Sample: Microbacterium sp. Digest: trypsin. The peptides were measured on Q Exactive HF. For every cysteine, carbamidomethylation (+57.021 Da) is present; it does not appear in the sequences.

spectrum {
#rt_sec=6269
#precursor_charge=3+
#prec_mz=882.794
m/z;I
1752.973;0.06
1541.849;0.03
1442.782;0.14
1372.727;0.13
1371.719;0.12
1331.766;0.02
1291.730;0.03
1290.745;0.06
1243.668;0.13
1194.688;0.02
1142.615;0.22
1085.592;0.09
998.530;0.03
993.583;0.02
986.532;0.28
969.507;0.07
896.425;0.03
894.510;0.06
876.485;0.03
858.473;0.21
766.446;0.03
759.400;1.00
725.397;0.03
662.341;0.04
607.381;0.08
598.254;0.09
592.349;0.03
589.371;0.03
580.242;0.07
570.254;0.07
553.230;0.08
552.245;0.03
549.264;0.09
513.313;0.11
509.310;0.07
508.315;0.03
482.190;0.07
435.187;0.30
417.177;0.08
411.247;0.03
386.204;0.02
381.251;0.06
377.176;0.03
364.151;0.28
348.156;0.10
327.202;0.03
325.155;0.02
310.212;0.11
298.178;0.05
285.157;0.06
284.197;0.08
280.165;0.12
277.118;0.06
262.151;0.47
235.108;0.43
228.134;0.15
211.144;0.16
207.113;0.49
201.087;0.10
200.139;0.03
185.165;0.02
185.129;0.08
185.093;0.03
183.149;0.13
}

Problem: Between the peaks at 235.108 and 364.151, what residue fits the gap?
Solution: Here the gap is 129.043, a match for glutamate (E) with its residue mass of 129.043.

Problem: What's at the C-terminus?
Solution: Arginine (R).

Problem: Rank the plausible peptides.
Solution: SFEAYPSLPLVAGATGVQVPLTADSR
Est. probability: 0.99

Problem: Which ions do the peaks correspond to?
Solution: 759.400 -> y7, 207.113 -> a2, 262.151 -> y2, 235.108 -> b2, 435.187 -> b4, 364.151 -> b3, 986.532 -> y9, 1142.615 -> y11, 858.473 -> y8, 211.144 -> int. LP, 228.134 -> int. VQ, 1442.782 -> y15, 183.149 -> int. LP-CO, 1243.668 -> y12, 1372.727 -> y14 M+1, 1371.719 -> y14, 280.165 -> int. PSL-H2O, 310.212 -> int. PLV, 201.087 -> int. EA, 348.156 -> int. FEA, 598.254 -> b5, 549.264 -> y5, 1085.592 -> y10, 607.381 -> int. PSLPLV, 417.177 -> b4-H2O, 284.197 -> int. LVA, 969.507 -> y9-NH3, 570.254 -> a5, 509.310 -> int. PLVAGA, 580.242 -> b5-H2O, 381.251 -> int. PLVA, 285.157 -> int. GVQ, 277.118 -> int. FE, 298.178 -> int. PSL, 662.341 -> y6, 185.093 -> int. PS, 327.202 -> int. VQV, 508.315 -> int. PSLPL, 377.176 -> y3, 1541.849 -> y16, 200.139 -> int. VQ-CO, 876.485 -> y18++, 386.204 -> int. TGVQ

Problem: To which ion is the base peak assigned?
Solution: m/z 759.400 = y7; the last 7 residues (PLTADSR), charge 1+.

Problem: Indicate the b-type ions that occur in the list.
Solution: b2, b3, b4 and b5.

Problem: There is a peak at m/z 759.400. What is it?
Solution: Peak m/z 759.400 -> y7: the last 7 residues (PLTADSR), charge 1+.

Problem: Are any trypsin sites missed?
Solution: Zero.